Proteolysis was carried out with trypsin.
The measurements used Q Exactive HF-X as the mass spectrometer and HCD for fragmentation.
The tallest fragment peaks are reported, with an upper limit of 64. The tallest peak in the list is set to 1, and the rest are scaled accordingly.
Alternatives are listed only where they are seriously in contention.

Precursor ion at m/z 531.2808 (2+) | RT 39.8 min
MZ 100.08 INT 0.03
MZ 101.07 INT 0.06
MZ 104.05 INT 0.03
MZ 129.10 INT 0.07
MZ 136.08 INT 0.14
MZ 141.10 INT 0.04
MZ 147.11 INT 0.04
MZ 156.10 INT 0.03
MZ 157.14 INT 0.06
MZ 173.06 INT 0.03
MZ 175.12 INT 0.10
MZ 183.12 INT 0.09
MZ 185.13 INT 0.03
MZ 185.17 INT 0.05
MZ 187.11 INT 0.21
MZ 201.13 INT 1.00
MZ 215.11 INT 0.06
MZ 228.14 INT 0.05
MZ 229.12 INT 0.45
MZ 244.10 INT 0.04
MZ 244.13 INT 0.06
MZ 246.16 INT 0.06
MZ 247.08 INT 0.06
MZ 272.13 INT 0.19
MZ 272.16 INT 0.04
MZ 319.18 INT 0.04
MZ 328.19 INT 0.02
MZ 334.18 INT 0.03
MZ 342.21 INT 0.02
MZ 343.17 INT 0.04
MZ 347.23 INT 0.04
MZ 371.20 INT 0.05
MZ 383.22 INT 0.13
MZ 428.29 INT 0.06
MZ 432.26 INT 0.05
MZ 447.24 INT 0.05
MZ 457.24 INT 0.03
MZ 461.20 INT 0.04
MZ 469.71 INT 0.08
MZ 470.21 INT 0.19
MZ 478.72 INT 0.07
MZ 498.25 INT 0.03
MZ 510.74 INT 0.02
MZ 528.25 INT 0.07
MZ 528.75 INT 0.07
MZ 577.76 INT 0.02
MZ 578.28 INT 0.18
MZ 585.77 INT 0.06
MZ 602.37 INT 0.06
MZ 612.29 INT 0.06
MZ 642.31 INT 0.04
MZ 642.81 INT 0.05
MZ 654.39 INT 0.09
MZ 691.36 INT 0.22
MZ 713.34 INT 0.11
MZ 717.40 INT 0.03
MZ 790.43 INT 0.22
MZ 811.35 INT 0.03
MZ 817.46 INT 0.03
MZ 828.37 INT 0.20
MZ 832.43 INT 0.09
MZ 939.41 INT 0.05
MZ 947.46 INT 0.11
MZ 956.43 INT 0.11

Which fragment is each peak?
175.12 = y1 | 447.24 = y4 | 578.28 = y5 | 691.36 = y6 | 790.43 = y7 | 173.06 = b2 | 272.13 = b3 | 371.20 = b4 | 244.13 = a3 | 104.05 = M immonium

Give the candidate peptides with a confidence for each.
- DGVVIMNASR	high, 99%

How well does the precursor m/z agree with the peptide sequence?
The m/z calculates to 531.2740, so the error is +12.7 ppm.

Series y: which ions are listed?
y1, y4, y5, y6 and y7.

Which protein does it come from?
D-2-hydroxyacid dehydrogenase (KII88_01700, A0AB35FX83, Leuconostoc gelidum), residues 226 to 235; it is shared, with other genes numbering 1.

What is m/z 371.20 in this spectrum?
The annotation at m/z 371.20 is b4, which stands for the first 4 residues (DGVV), charge 1+.